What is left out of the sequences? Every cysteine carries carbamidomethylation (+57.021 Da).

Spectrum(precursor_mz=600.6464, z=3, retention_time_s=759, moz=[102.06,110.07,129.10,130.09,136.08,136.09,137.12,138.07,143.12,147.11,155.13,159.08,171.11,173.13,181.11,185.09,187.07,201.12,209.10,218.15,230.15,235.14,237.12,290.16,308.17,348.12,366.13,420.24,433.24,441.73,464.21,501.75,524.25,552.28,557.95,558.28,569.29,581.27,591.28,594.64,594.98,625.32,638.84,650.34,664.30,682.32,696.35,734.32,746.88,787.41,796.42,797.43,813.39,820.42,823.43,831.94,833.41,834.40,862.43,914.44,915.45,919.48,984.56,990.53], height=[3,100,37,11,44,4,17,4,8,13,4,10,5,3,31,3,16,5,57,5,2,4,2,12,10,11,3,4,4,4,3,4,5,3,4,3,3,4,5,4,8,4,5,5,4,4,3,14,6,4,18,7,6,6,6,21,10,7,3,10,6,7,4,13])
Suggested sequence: no confident match

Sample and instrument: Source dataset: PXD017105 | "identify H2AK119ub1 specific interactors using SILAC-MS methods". Material from Homo sapiens was analysed. Sample details: strain: HEK293T; material: nuclear extract pull-down; extract: mononucleosome pull-down, in-gel digest; bait: H2AK119ub1 mononucleosome and unmodified H2A mononucleosome mixed. Digestion protease: trypsin. The instrument in this experiment was Q Exactive; ions were fragmented by HCD.